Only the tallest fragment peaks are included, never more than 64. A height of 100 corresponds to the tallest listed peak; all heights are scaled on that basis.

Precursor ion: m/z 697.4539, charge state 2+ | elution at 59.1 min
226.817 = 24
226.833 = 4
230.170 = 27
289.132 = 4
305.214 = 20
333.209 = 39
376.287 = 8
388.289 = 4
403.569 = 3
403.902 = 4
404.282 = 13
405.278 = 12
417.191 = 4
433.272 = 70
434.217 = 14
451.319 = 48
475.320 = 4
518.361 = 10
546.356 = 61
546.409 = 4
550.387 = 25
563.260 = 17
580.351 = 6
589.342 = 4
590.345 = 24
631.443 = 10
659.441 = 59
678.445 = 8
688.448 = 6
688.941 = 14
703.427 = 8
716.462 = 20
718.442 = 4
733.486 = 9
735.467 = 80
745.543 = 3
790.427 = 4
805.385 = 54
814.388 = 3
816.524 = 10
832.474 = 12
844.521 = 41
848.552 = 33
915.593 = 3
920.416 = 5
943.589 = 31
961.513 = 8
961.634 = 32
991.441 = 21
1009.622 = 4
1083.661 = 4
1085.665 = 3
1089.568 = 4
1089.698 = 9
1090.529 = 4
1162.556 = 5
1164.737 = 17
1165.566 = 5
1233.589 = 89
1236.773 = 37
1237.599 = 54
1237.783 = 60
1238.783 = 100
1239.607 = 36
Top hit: [TMTpro]-QLIGQVK[TMTpro]
Confidence: moderate, 70%
Close rivals: [TMTpro]-QILGQVK[TMTpro] - very weak, 30%
The sequence fits with Ile and with Leu.
Fragment ions (first sequence): 305.214 is whole tag; 405.278 is a1; 433.272 is b1; 451.319 is y1; 518.361 is a2; 546.356 is b2; 550.387 is y2; 631.443 is a3; 659.441 is b3; 678.445 is y3; 688.448 is p-H2O(2+); 688.941 is p-NH3(2+); 716.462 is b4; 718.442 is y4-NH3; 735.467 is y4; 816.524 is a5; 844.521 is b5; 848.552 is y5; 915.593 is a6; 943.589 is b6; 961.634 is y6
Probable co-eluting peptide: [TMTpro]-VADLEEQMR [z=2] - 434.217 is y3; 475.320 is b2; 563.260 is y4; 590.345 is b3; 703.427 is b4; 805.385 is y6; 832.474 is b5; 920.416 is y7; 961.513 is b6; 1089.568 is b7

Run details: Cleavage enzyme: trypsin. Recorded on Orbitrap Fusion Lumos.